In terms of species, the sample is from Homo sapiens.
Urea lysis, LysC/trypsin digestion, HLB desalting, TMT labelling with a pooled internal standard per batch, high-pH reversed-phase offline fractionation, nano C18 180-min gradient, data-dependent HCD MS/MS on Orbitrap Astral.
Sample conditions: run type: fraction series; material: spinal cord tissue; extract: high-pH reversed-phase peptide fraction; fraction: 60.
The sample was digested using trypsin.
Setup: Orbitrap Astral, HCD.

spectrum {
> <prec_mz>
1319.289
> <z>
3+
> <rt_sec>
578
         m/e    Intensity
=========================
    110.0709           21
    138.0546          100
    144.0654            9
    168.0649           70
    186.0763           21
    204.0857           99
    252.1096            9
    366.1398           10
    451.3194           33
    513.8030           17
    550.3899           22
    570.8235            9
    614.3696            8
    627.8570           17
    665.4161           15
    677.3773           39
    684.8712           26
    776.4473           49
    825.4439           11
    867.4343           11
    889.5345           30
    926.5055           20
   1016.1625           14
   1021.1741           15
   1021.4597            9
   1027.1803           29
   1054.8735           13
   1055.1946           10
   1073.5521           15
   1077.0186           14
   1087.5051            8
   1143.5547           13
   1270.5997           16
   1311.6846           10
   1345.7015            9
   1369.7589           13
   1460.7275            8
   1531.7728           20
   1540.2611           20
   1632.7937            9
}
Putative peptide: none found
Measured neutral mass: 3954.845 Da